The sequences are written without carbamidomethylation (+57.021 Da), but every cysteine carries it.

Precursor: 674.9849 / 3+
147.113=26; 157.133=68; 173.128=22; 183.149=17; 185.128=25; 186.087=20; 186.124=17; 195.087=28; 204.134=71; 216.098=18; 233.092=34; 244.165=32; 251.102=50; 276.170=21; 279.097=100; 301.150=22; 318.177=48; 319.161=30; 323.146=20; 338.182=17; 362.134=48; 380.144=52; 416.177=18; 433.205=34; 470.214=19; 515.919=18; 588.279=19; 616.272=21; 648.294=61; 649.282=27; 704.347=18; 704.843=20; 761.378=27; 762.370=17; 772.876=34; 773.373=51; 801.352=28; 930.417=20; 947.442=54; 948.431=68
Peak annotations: {"y1": 147.11, "y2": 204.13, "y3": 318.18, "y4": 433.21, "y6": 648.29, "y7": 761.38, "y9": 947.44, "y13^2": 704.35, "y14^2": 772.88, "b2": 279.10, "b3": 380.14, "b5": 616.27, "b7": 801.35, "y2-H2O": 186.12, "y3-NH3": 301.15, "y4-NH3": 416.18, "b3-H2O": 362.13, "b8-H2O": 930.42, "a2": 251.10, "a5": 588.28, "GQ internal": 186.09, "HG internal": 195.09, "SQ internal": 216.10, "FK internal": 276.17, "HGQ internal": 323.15, "TVH internal": 338.18, "HGQF internal": 470.21, "y13^2 M+1": 704.84, "y14^2 M+1": 773.37}
ID: YDTVHGQFKGEISQDNGK
How sure: 90%
Molecular formula: C87H131N25O31 | Monoisotopic mass: 2021.9443 Da | Share of listed intensity explained: 73% | Cleavages seen: 12 of 17 | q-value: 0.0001 | From protein: Glyceraldehyde-3-phosphate dehydrogenase (Cthe_0137, A3DBP9) | Location: 48-65 | Measured neutral mass: 2021.933 Da | Stretches of unproven order: Y1-D2, G6-Q7, F8-K9, G10-E11, S13-Q14

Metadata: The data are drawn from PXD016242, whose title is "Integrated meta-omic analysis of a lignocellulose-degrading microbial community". Recorded for this sample: organism: SEM1b microbial consortium (Ruminiclostridium thermocellum, Coprothermobacter proteolyticus, Methanothermobacter thermautotrophicus and others); material: cells from culture; medium: spruce cellulose medium; time: 13 h. The proteins underwent trypsin digestion. Fragmentation: HCD; instrument: Q Exactive.